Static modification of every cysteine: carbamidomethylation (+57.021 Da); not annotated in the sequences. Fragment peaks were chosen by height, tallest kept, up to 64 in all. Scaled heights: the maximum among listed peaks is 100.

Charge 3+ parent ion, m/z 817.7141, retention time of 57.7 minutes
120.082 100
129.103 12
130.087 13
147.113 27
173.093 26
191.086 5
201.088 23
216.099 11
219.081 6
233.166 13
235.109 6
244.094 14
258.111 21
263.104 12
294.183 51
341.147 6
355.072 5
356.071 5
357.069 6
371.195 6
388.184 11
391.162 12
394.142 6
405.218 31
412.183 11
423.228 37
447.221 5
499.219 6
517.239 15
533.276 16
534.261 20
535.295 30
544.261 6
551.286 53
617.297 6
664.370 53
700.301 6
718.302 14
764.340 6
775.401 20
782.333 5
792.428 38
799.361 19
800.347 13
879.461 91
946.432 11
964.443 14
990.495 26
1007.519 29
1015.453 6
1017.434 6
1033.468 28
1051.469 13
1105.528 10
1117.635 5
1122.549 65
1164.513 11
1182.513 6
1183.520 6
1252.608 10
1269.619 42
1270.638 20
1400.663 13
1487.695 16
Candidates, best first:
1. AEGTASSNVFSMFDQSQIQEFK: confident, 99%
Mods: none
Protein: Myosin regulatory light chain 10 (MYL10, Q9BUA6)
Organism: Homo sapiens
Residues whose order the peaks leave open: A1-E2, T4-N8, V9-F10
Assigned peaks: {"147.113": "y1", "294.183": "y2", "423.228": "y3", "551.286": "y4", "664.370": "y5", "792.428": "y6", "879.461": "y7", "1007.519": "y8", "1122.549": "y9", "1269.619": "y10", "1400.663": "y11", "1487.695": "y12", "201.088": "b2", "258.111": "b3", "718.302": "b8", "964.443": "b10", "1051.469": "b11", "1182.513": "b12", "129.103": "y1-H2O", "130.087": "y1-NH3", "405.218": "y3-H2O", "533.276": "y4-H2O", "534.261": "y4-NH3", "775.401": "y6-NH3", "990.495": "y8-NH3", "1105.528": "y9-NH3", "341.147": "b4-H2O", "412.183": "b5-H2O", "499.219": "b6-H2O", "799.361": "b9-H2O", "800.347": "b9-NH3", "946.432": "b10-H2O", "1033.468": "b11-H2O", "1164.513": "b12-H2O", "173.093": "a2", "191.086": "internal SM-CO", "216.099": "internal QS", "219.081": "internal SM", "235.109": "internal FS", "244.094": "internal DQ", "263.104": "internal FD", "371.195": "internal IQE", "388.184": "internal SSNV", "391.162": "internal FDQ", "394.142": "internal MFD", "120.082": "imm F", "1183.520": "b12 13C"}

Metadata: Taxon: Homo sapiens. The proteins had been digested by trypsin. Tandem mass spectra were obtained by HCD.